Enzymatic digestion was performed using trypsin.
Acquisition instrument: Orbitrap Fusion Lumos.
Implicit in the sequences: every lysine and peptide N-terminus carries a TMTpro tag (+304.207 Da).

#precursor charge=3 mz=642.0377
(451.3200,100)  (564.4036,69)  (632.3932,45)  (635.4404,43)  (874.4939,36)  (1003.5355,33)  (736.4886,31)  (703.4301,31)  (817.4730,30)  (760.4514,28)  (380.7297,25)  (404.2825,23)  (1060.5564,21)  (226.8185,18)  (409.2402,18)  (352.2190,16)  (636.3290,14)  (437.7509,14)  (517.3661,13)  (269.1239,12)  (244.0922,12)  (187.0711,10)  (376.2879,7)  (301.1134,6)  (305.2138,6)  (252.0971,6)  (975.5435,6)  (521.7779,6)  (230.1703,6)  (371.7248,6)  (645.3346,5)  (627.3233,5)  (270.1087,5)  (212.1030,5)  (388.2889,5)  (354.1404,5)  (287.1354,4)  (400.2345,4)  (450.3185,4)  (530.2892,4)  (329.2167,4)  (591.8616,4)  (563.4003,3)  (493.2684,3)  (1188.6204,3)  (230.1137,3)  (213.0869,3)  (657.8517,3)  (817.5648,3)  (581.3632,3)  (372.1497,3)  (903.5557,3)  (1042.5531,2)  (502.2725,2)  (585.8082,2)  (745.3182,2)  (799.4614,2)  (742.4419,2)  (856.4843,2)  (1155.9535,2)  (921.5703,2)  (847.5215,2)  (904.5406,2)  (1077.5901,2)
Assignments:
ion	m/z
y1	451.3200
y2	564.4036
y3	635.4404
y4	736.4886
y6	921.5703
b1	404.2825
b2	517.3661
b3	632.3932
b4	703.4301
b5	760.4514
b6	817.4730
b7	874.4939
b8	1003.5355
b9	1060.5564
b10	1188.6204
y5-NH3	847.5215
y6-H2O	903.5557
y6-NH3	904.5406
b5-H2O	742.4419
b6-H2O	799.4614
b7-H2O	856.4843
b9-H2O	1042.5531
a1	376.2879
a8	975.5435
int(DA)	187.0711
int(QT-H2O)	212.1030
int(QT)	230.1137
int(DAG)	244.0922
int(GQT-H2O)	269.1239
int(GQT)	287.1354
int(DAGG)	301.1134
int(GEGQ)	372.1497
cleaved tag	305.2138
Leading candidate: VLDAGGGEGQTAIK, probability 99%
PTMs: only the fixed ones; Chemical formula: C71[13C]14H144N18[15N]4O27; Calculated mass: 1923.0922 Da; Matched intensity: 75%; Bonds covered: 13 of 13; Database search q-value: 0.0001; Neutral mass: 1923.091 Da; Stretches of unproven order: none